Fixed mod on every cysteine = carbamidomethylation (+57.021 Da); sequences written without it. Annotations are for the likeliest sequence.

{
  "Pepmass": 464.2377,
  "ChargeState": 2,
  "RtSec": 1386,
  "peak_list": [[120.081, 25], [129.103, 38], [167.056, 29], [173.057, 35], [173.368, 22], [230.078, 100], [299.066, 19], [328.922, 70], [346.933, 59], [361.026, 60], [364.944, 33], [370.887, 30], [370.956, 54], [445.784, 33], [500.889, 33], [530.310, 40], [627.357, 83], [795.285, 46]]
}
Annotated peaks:
- y_5, 530.310
- y_6, 627.357
- b_2, 173.057
- b_3, 230.078
Interpretation: DGGAPGANIR
P(correct): 90%
Not ruled out: none
Modified residues: none
Molecular formula: C37H62N14O14
Calculated monoisotopic mass: 926.4570 Da
Error: +4.2 ppm
Matched intensity: 32%
Backbone bonds with an ion: 4 of 9
Protein match: Endonuclease/exonuclease/phosphatase domain-containing protein (HMPREF9195_00879, A0AA87NV39)
Protein positions: 698-707
Neutral mass: 926.461 Da
Order not shown by the fragments: D1-G2, G6-R10

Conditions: Sample conditions: material: cell pellet. Proteolytic enzyme: trypsin. The spectra were recorded on Q Exactive.